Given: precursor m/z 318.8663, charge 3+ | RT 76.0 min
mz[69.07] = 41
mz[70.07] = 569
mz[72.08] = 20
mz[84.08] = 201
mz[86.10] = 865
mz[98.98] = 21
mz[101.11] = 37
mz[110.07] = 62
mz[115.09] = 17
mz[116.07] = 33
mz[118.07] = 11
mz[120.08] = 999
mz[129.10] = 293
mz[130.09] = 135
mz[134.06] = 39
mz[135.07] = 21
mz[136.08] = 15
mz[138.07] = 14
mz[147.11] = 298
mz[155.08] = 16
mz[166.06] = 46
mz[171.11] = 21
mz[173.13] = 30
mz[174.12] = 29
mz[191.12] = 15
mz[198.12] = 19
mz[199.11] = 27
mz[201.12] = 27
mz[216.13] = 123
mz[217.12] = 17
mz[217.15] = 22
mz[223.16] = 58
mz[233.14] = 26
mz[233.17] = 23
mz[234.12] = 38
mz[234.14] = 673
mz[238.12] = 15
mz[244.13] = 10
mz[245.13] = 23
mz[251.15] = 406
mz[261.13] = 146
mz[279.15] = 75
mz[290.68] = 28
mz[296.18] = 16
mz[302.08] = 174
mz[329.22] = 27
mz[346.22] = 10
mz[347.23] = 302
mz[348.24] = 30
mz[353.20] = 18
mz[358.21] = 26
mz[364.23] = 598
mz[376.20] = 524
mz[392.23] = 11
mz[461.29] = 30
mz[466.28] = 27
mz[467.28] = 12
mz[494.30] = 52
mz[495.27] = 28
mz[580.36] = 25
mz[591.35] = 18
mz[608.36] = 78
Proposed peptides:
1) IHIPFISK | 0.99
Modifications: none
Molecular formula: C47H75N11O10
Matched intensity: 80%
Protein's organism: Homo sapiens
Neutral mass: 953.577 Da
Peak assignments: immonium P (70.07) | immonium K-NH3 (84.08) | immonium L/I (86.10) | immonium K (101.11) | immonium H (110.07) | immonium F (120.08) | y1-H2O (129.10) | y1-NH3 (130.09) | y1 (147.11) | internal IS-CO (173.13) | y3^2 (174.12) | internal IS (201.12) | y2-H2O (216.13) | y2-NH3 (217.12) | a2 (223.16) | b2-H2O (233.14) | y2 (234.14) | internal PF (245.13) | b2 (251.15) | y5^2 (296.18) | y3-H2O (329.22) | b3-H2O (346.22) | y3 (347.23) | internal IPF (358.21) | b3 (364.23) | b4 (461.29) | y4 (494.30) | internal HIPF (495.27) | a5 (580.36) | y5 (591.35) | b5 (608.36)

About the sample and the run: Organism: Homo sapiens. The study examines how H3.3K27M oncohistones drive CREB5/ID1 expression to sustain stem-like states in diffuse intrinsic pontine glioma cells, and how CREB5 cooperates with BRG1. Flag-tag immunoprecipitation coupled with mass spectrometry was used to identify interaction partners of a Flag-tagged bait, compared with an empty-vector control. Recorded for this sample: material: anti-Flag immunoprecipitate from whole-cell lysate; extract: Flag affinity pull-down, SDS-PAGE gel bands. The proteins had been digested by trypsin. How were the spectra acquired? On Q Exactive HF, using HCD.